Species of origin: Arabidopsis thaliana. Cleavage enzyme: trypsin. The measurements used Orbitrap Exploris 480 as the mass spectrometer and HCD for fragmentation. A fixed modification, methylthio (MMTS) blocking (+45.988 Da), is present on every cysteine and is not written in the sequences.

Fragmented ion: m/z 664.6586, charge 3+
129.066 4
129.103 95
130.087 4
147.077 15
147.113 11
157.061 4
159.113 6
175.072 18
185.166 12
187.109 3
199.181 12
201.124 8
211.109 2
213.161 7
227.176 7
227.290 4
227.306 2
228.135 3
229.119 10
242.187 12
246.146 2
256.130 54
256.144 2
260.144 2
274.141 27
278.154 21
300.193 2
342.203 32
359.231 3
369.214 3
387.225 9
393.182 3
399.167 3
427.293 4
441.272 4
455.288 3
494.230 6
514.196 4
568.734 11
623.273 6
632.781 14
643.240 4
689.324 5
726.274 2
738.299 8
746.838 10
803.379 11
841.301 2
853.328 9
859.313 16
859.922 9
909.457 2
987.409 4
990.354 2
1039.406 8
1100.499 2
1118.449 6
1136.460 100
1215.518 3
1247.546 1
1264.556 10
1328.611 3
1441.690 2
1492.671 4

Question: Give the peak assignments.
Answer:
y1 +K	147.113
y2 +M	278.154
y3 +D	393.182
y4 +T	494.230
y5 +E	623.273
y6 +D	738.299
y7 +D	853.328
y8 +W	1039.406
y9 +P	1136.460
y9++	568.734
y10 +K	1264.556
y10++	632.781
y11++ +I	689.324
y12 +D	1492.671
y12++	746.838
y13++ +I	803.379
y14++ +L	859.922
y15++ +V	909.457
b2 +SS	175.072
b3 +V	274.141
b4 +L	387.225
y1-H2O	129.103
y1-NH3	130.087
y2-H2O	260.144
y9-H2O	1118.449
b2-H2O	157.061
b3-H2O	256.130
b4-H2O	369.214
a2	147.077
a3	246.146
a4	359.231
internal-SV-CO	159.113
internal-VL-CO	185.166
internal-SV	187.109
internal-LI-CO	199.181
internal-ID-CO	201.124
internal-VL	213.161
internal-LI	227.176
internal-ID	229.119
internal-IK	242.187
internal-SVL	300.193
internal-LID	342.203
internal-PWD	399.167
internal-VLID	441.272
internal-LIDI	455.288
internal-PWDD	514.196
internal-PWDDE	643.240

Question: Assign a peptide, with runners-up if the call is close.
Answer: SSVLIDIKPWDDETDMK (near certain)

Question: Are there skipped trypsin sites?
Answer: None were missed.

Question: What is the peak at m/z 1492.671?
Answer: The peak at m/z 1492.671 is the ion y12, which here means the last 12 residues (DIKPWDDETDMK), charge 1+.